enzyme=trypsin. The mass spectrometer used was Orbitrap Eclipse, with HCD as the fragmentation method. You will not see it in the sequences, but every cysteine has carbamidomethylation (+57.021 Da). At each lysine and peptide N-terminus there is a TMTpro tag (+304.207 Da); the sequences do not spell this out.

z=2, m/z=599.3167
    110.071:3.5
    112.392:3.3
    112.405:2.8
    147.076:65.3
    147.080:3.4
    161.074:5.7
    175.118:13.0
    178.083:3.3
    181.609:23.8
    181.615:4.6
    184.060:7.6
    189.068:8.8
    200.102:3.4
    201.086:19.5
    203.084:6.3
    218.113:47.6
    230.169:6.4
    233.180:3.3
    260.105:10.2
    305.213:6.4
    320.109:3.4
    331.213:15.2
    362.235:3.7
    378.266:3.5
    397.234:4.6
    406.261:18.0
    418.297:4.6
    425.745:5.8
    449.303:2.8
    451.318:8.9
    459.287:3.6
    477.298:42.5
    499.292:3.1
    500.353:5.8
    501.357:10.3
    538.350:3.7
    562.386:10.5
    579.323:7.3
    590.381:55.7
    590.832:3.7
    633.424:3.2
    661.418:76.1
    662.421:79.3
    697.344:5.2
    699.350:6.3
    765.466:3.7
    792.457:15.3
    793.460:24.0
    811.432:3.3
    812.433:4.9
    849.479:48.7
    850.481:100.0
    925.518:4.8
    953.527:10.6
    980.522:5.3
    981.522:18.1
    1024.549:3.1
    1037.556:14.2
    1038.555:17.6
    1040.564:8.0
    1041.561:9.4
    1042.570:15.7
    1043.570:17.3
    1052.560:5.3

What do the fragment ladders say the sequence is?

Neutral precursor mass: 1196.619 Da, from m/z 599.3167 at charge 2+.

b ladder from the N-terminus, baseline proton = 1.007:
b1 406.261: +405.254 = T with the terminal +304.21
b2 477.298: +71.037 = A
b3 590.381: +113.083 = L/I
b4 661.418: +71.037 = A
b5 792.457: +131.039 = M
b6 849.479: +57.022 = G
b7 980.522: +131.043 = M
Delta mass, final b ion to full peptide (MH+ minus water): 199.09 = possibly A + Q (order not shown)

That gives TALAMGM[199.09]; these steps do not settle the rest. Any L could be I.

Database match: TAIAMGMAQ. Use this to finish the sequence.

- AQ: calculated 199.096, observed 199.09
Its calculated mass is 1196.622 Da, and the precursor gives 1196.619.

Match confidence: high
Labelled peaks:
ion	m/z
y1	147.076
internal-MG-CO	161.074
internal-MG	189.068
y2-H2O	200.102
y2-NH3	201.086
internal-AM	203.084
y2	218.113
internal-AMG	260.105
cleaved tag	305.213
internal-MGM	320.109
a1	378.266
b1	406.261
a2	449.303
b2-H2O	459.287
b2	477.298
a3	562.386
b3	590.381
a4	633.424
b4	661.418
b5	792.457
b6	849.479
b7	980.522